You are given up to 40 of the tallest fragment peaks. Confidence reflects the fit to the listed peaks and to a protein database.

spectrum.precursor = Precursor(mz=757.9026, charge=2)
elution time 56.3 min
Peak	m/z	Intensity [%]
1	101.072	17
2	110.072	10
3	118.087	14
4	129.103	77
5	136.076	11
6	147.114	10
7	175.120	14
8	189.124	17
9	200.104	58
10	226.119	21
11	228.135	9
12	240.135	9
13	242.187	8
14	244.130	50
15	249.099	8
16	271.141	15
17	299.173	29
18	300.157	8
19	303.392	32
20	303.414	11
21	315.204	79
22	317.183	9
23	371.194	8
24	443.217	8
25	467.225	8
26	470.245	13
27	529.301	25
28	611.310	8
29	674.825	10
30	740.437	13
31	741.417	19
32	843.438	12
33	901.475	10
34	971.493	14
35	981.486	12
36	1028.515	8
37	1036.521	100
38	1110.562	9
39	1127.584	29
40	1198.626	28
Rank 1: LKGSGSGQQQGVAQAV (99%)
Mods: none
Chemical formula: C62H107N21O23
Theoretical neutral mass: 1513.7849 Da
Error: +3.8 ppm
Bond coverage: 8 of 15
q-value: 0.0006
Measured neutral mass: 1513.791 Da
Peptide ends: one end was not made by the enzyme
Ion assignments: 118.087 is y1 | 189.124 is y2 | 317.183 is y3 | 242.187 is b2 | 843.438 is b9 | 971.493 is b10 | 1028.515 is b11 | 1127.584 is b12 | 1198.626 is b13 | 299.173 is y3-H2O | 300.157 is y3-NH3 | 371.194 is y4-NH3 | 1110.562 is b12-NH3 | 101.072 is immonium Q

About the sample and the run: Derived from Drosophila melanogaster. Enzyme used for proteolysis: trypsin. Fragmentation mode: HCD.